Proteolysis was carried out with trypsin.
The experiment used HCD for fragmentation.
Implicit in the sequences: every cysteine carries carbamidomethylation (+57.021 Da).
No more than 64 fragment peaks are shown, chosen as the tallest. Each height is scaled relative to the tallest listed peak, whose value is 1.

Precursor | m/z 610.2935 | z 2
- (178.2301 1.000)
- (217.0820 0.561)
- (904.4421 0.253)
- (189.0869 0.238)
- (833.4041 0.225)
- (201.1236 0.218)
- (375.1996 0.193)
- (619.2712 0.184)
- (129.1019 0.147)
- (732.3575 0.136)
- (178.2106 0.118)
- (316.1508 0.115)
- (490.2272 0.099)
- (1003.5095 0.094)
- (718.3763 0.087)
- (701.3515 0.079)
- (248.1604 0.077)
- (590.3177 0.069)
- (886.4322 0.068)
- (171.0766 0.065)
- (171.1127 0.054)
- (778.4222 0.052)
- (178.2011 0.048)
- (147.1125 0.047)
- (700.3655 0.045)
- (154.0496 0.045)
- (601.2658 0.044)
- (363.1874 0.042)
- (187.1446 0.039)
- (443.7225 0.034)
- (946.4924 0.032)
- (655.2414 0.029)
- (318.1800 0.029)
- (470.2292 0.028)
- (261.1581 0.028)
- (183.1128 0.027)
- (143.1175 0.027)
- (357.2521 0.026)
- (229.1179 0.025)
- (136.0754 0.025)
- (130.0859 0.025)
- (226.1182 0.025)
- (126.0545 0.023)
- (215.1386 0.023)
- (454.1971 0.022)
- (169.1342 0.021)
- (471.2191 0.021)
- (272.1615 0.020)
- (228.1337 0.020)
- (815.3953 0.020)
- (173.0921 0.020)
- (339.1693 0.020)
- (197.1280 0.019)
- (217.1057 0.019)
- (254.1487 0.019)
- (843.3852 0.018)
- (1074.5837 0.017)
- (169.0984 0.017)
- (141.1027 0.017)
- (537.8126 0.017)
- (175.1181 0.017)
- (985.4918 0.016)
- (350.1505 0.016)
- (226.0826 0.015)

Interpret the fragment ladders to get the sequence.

The precursor ion at m/z 610.2935 carries charge 2+, so its neutral mass is 1218.572 Da.

The y ladder begins at 19.018 (water plus a proton) and is read from the C-terminus:
y1 147.1125: +128.0947 = K
y2 261.1581: +114.0456 = N
y3 318.1800: +57.0219 = G
y4 375.1996: +57.0196 = G
y5 490.2272: +115.0276 = D
y6 619.2712: +129.0440 = E
y7 732.3575: +113.0863 = L/I
y8 833.4041: +101.0466 = T
y9 904.4421: +71.0380 = A
y10 1003.5095: +99.0674 = V
Between the last y ion and the whole peptide (MH+): 216.07 = a gap that fits D + T, or E + S (order open)

b series, N-terminal residue first, counted from a proton (1.007):
b2 217.0820: +216.0747 = a gap that fits D + T, or E + S (order open)
b3 316.1508: +99.0688 = V

Sequence with mass gaps: [gap 216.0747]VATLEDGGNK. Leu and Ile weigh the same, so both are written L.

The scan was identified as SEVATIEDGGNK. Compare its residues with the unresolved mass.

216.0747 = SE (calculated 216.075)
Total: 1218.573 Da calculated, 1218.572 Da from the precursor.

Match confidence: 0.99
Annotated peaks: y1-H2O = 129.1019 | y1-NH3 = 130.0859 | internal VA-CO = 143.1175 | y1 = 147.1125 | internal VA = 171.1127 | internal AT = 173.0921 | internal TI-CO = 187.1446 | a2 = 189.0869 | internal TI-H2O = 197.1280 | internal EV-CO = 201.1236 | internal TI = 215.1386 | b2 = 217.0820 | internal EV = 229.1179 | internal VAT-H2O = 254.1487 | y2 = 261.1581 | internal VAT = 272.1615 | b3 = 316.1508 | y3 = 318.1800 | y4 = 375.1996 | y9-H2O^2 = 443.7225 | b5-H2O = 470.2292 | y5 = 490.2272 | y6-H2O = 601.2658 | y6 = 619.2712 | y7 = 732.3575 | y8-H2O = 815.3953 | y8 = 833.4041 | y9-H2O = 886.4322 | y9 = 904.4421 | y10-H2O = 985.4918 | y10 = 1003.5095